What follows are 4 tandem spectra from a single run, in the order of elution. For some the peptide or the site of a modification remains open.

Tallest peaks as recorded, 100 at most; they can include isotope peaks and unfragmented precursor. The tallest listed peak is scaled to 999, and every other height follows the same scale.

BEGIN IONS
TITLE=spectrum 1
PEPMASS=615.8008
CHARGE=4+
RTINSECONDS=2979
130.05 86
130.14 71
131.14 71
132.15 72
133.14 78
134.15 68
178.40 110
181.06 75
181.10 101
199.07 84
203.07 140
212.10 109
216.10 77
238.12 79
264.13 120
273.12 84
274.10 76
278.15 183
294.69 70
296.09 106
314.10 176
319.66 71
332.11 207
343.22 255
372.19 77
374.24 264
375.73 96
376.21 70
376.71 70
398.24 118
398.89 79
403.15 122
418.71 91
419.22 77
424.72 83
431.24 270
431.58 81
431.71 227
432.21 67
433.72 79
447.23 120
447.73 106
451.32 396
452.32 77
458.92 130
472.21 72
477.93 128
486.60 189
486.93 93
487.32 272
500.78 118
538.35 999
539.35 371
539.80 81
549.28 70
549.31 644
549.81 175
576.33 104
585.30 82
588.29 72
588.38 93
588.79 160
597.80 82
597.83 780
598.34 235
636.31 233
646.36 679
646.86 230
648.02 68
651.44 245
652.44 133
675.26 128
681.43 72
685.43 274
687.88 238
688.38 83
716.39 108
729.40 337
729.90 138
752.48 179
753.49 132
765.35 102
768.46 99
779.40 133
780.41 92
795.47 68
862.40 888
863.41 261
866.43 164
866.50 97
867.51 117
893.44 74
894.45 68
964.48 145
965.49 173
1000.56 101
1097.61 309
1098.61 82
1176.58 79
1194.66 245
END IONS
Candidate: [Acetyl]-SSDASQGVITT[Phospho]PPPPSMPHK[TMTpro] 0.95
Calculated monoisotopic mass: 2459.1728 Da
Bonds covered: 10 of 19
From protein: Gamma-adducin (ADD3, Q9UEY8)
Location: 2-21
Neutral mass: 2459.174 Da
Fragment annotation: 130.14 reporter; 131.14 reporter; 132.15 reporter; 133.14 reporter; 134.15 reporter; 199.07 b2-H2O; 273.12 int SQG; 274.10 int SDA; 294.69 y2(2+); 314.10 b3-H2O; 332.11 b3; 343.22 y3(2+); 372.19 int SQGV; 398.24 int QGVI; 398.89 y8(3+); 403.15 b4; 431.24 y9(3+); 431.58 y9(3+)+i; 451.32 y1; 452.32 y1+i; 500.78 y6(2+); 549.31 y7(2+); 549.81 y7(2+)+i; 588.38 y2; 597.83 y8(2+); 598.34 y8(2+)+i; 646.36 y9(2+); 646.86 y9(2+)+i; 675.26 b7; 685.43 y3; 687.88 y10-H3PO4(2+); 688.38 y10-H3PO4(2+)+i; 1000.56 y6; 1097.61 y7; 1098.61 y7+i; 1194.66 y8

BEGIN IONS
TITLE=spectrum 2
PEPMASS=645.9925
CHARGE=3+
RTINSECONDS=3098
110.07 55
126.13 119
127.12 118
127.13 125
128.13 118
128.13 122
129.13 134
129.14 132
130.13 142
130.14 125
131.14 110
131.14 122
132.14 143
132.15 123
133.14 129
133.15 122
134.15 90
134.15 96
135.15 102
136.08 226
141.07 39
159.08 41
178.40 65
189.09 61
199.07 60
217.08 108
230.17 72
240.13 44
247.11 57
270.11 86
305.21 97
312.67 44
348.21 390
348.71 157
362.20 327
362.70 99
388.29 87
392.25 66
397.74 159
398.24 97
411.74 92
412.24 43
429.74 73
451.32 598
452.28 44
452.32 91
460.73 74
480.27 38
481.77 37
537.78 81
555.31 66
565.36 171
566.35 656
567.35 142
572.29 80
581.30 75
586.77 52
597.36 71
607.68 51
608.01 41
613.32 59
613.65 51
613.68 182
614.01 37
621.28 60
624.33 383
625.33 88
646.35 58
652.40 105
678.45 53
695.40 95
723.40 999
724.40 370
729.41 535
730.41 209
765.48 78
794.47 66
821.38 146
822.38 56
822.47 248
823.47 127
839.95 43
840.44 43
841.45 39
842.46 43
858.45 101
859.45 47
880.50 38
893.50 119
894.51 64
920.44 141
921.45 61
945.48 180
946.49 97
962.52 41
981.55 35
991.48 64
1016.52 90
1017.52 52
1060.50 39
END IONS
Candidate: [TMTpro]-SYS[Phospho]VVASEYDK[TMTpro] 0.99
Calculated monoisotopic mass: 1934.9524 Da
Bonds covered: 9 of 10
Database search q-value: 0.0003
From protein: E3 ubiquitin-protein ligase MYCBP2 (MYCBP2, O75592)
Location: 3476-3486
Neutral mass: 1934.956 Da
Fragment annotation: 126.13 reporter; 127.12 reporter; 127.13 reporter; 128.13 reporter; 128.13 reporter; 129.13 reporter; 129.14 reporter; 130.13 reporter; 130.14 reporter; 131.14 reporter; 131.14 reporter; 132.14 reporter; 132.15 reporter; 133.14 reporter; 133.15 reporter; 134.15 reporter; 134.15 reporter; 135.15 reporter; 136.08 immonium Y; 141.07 int AS-H2O; 159.08 int AS; 189.09 int SE-CO; 199.07 int SE-H2O; 217.08 int SE; 305.21 intact tag; 392.25 b1; 451.32 y1; 452.32 y1+i; 555.31 b2; 566.35 y2; 567.35 y2+i; 624.33 b3-H3PO4; 625.33 b3-H3PO4+i; 723.40 b4-H3PO4; 724.40 b4-H3PO4+i; 729.41 y3; 730.41 y3+i; 821.38 b4; 822.38 b4+i; 822.47 b5-H3PO4; 823.47 b5-H3PO4+i; 840.44 y4-H2O; 841.45 y4-H2O+i; 858.45 y4; 859.45 y4+i; 893.50 b6-H3PO4; 894.51 b6-H3PO4+i; 920.44 b5; 921.45 b5+i; 945.48 y5; 946.49 y5+i; 991.48 b6; 1016.52 y6; 1017.52 y6+i; 1060.50 b7-H2O

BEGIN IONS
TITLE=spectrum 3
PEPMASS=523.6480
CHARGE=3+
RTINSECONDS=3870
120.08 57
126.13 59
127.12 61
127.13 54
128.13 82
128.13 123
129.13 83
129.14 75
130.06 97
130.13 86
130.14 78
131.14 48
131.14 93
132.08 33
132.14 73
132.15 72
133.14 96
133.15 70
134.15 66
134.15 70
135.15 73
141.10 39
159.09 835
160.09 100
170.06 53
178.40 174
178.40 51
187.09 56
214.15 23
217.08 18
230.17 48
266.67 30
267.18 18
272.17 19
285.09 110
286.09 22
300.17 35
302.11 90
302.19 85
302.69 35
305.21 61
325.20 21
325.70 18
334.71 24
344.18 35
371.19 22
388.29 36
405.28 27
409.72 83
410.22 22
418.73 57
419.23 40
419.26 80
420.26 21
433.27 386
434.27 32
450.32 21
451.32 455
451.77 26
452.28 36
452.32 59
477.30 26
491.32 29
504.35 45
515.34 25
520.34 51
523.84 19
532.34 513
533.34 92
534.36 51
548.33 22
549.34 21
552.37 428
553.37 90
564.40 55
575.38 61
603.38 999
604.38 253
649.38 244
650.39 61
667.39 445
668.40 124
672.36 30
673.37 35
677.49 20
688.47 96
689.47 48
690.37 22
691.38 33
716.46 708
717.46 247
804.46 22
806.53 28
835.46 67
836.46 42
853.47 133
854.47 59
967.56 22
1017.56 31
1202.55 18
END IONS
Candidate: [TMTpro]-QVALWDTK[TMTpro] 0.99
Calculated monoisotopic mass: 1567.9219 Da
Bonds covered: 7 of 7
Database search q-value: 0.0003
From protein: Coronin-1A (CORO1A, P31146)
Location: 246-253
Neutral mass: 1567.922 Da
Fragment annotation: 126.13 reporter; 127.12 reporter; 127.13 reporter; 128.13 reporter; 128.13 reporter; 129.13 reporter; 129.14 reporter; 130.13 reporter; 130.14 reporter; 131.14 reporter; 131.14 reporter; 132.14 reporter; 132.15 reporter; 133.14 reporter; 133.15 reporter; 134.15 reporter; 134.15 reporter; 135.15 reporter; 159.09 immonium W; 160.09 immonium W+i; 217.08 int DT; 272.17 int LW-CO; 300.17 int LW; 302.11 int WD; 305.21 intact tag; 325.20 y3-H2O(2+); 325.70 y3-H2O(2+)+i; 405.28 a1; 418.73 y4-NH3(2+); 419.23 y4-NH3(2+)+i; 433.27 b1; 434.27 b1+i; 451.32 y1; 452.32 y1+i; 504.35 a2; 532.34 b2; 533.34 b2+i; 534.36 y2-H2O; 552.37 y2; 553.37 y2+i; 575.38 a3; 603.38 b3; 604.38 b3+i; 649.38 y3-H2O; 650.39 y3-H2O+i; 667.39 y3; 668.40 y3+i; 688.47 a4; 689.47 a4+i; 716.46 b4; 717.46 b4+i; 835.46 y4-H2O; 836.46 y4-H2O+i; 853.47 y4; 854.47 y4+i; 1017.56 b6

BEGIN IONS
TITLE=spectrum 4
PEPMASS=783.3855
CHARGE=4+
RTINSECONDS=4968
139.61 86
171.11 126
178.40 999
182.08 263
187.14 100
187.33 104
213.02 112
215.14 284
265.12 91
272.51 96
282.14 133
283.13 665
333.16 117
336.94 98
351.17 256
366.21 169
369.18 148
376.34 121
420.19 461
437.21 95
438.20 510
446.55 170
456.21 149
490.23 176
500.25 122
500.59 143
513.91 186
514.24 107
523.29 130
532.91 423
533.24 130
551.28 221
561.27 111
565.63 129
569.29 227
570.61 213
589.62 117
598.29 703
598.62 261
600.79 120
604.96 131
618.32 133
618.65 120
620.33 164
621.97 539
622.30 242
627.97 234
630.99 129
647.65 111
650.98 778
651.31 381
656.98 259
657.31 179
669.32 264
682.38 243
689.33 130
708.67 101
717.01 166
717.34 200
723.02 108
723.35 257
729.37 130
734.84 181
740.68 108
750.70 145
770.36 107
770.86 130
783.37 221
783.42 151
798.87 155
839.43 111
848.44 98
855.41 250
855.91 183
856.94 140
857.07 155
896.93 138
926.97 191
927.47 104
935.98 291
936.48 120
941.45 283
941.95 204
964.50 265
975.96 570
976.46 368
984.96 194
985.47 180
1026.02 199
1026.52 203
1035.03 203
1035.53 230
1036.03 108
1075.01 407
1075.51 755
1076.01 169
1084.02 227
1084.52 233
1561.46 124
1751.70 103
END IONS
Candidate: [TMTpro]-RSNS[Phospho]SGNLHMAGLTASPTPPSSSIITY 0.70; [TMTpro]-RS[Phospho]NSSGNLHMAGLTASPTPPSSSIITY 0.20; [TMTpro]-RSNSS[Phospho]GNLHMAGLTASPTPPSSSIITY 0.05
The doubt is over which residue is modified.
From protein: Serine/threonine-protein kinase tousled-like 1 (TLK1, Q9UKI8)
Location: 740-766
Neutral mass: 3129.513 Da
Fragment annotation for the leading candidate: 171.11 int GL; 182.08 y1; 187.14 int LT-CO; 215.14 int LT; 265.12 y2-H2O; 282.14 int PPS; 283.13 y2; 366.21 b4-H3PO4(2+); 369.18 int PPSS; 446.55 b9(3+); 456.21 int PPSSS; 490.23 b10(3+); 513.91 b11(3+); 514.24 b11(3+)+i; 532.91 b12(3+); 533.24 b12(3+)+i; 569.29 int PPSSSI; 570.61 b13(3+); 600.79 b8(2+); 620.33 b9-H3PO4(2+); 627.97 b15(3+); 656.98 b16(3+); 657.31 b16(3+)+i; 669.32 b9(2+); 689.33 b17(3+); 723.02 b18(3+); 723.35 b18(3+)+i; 734.84 b10(2+); 770.36 b11(2+); 770.86 b11(2+)+i; 798.87 b12(2+); 855.41 b13(2+); 855.91 b13(2+)+i; 856.94 b14-H3PO4(2+); 896.93 b14-H2O(2+); 935.98 b16-H3PO4(2+); 936.48 b16-H3PO4(2+)+i; 941.45 b15(2+); 941.95 b15(2+)+i; 964.50 y9; 975.96 b16-H2O(2+); 976.46 b16-H2O(2+)+i; 984.96 b16(2+); 985.47 b16(2+)+i; 1035.03 b18-H3PO4(2+); 1035.53 b18-H3PO4(2+)+i; 1036.03 b18-H3PO4(2+)+2i; 1075.01 b18-H2O(2+); 1075.51 b18-NH3(2+); 1076.01 b18-NH3(2+)+i; 1084.02 b18(2+); 1084.52 b18(2+)+i

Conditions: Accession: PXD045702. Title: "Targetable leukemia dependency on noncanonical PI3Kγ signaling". Derived from Homo sapiens. The study examines the dependency of acute leukemia cells on noncanonical PI3Kγ signaling, including PAK1 as a substrate, and the effects of the PI3Kγ inhibitor eganelisib. These runs are two injections of one TMTpro-18plex multiplexed phosphopeptide-enriched sample, so the conditions are mixed within each run. Proteins were subjected to digestion with trypsin. Measured on Orbitrap Fusion Lumos (HCD).